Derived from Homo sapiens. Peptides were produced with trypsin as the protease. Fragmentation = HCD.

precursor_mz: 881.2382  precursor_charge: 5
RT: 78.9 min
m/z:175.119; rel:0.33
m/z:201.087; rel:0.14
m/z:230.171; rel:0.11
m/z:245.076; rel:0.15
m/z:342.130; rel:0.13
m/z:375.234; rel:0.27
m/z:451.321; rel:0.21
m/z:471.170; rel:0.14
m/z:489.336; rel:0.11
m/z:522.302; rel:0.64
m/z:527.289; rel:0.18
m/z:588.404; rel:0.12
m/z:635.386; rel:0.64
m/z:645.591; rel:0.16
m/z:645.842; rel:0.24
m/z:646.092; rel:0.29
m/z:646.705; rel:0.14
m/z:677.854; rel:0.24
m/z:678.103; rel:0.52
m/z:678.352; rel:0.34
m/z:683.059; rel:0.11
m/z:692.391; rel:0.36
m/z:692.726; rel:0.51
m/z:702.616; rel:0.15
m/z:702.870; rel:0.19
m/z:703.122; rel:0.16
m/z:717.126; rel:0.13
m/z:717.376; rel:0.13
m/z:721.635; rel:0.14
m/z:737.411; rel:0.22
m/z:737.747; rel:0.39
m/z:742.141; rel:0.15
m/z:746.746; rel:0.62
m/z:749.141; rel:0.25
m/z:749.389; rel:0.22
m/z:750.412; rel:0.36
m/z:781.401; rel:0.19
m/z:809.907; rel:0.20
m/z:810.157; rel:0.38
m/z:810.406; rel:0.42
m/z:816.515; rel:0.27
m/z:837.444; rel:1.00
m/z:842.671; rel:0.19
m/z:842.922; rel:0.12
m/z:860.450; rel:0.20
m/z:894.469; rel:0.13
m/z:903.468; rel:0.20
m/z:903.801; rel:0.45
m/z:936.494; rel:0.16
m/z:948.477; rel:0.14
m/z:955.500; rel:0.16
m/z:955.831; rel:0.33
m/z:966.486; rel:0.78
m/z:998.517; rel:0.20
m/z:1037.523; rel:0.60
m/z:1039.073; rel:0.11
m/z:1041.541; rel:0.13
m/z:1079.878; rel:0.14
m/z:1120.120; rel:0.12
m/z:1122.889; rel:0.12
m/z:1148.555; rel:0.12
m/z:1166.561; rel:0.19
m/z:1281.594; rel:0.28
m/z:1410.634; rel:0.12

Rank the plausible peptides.
NDDGK(tmtpro)K(tmtpro)ALVLDC(cam)HYPEDEVGQEDEAESDIFSIR
Conf.: fairly confident
Also possible: n/a

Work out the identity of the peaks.
175.12 [y1] | 201.09 [internal EA] | 245.08 [internal ED] | 342.13 [internal PED] | 375.23 [y3] | 471.17 [internal PEDE] | 522.30 [y4] | 635.39 [y5] | 750.41 [y6] | 837.44 [y7] | 948.48 [y8-H2O] | 966.49 [y8] | 1037.52 [y9] | 1148.56 [y10-H2O] | 1166.56 [y10] | 1281.59 [y11] | 1410.63 [y12]

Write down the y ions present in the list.
y1, y3, y4, y5, y6, y7, y8, y9, y10, y11 and y12.